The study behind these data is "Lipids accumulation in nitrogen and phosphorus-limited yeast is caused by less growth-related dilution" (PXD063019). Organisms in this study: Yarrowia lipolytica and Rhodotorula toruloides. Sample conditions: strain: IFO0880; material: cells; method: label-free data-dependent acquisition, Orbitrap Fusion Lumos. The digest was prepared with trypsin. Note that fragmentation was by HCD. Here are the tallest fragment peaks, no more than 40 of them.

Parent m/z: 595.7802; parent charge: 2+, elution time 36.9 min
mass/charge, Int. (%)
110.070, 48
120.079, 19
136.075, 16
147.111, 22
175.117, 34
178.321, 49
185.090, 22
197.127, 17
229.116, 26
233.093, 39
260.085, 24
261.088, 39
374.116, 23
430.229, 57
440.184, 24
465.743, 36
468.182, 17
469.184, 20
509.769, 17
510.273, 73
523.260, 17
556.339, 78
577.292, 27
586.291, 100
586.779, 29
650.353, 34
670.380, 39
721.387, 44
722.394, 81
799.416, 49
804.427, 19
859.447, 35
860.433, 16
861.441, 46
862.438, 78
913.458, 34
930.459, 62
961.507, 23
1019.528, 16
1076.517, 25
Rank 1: EMMENPALQK (prob. 99%)
Mods: none
Molecular formula: C49H83N13O17S2
Mass error: -1.1 ppm
Explained intensity: 24%
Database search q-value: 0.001
Residues the ladder does not order: E1-M2, P6-Q9
Peak identities: 147.111 y1; 233.093 a2; 261.088 b2; 374.116 b3-H2O; 556.339 y5; 670.380 y6; 799.416 y7; 930.459 y8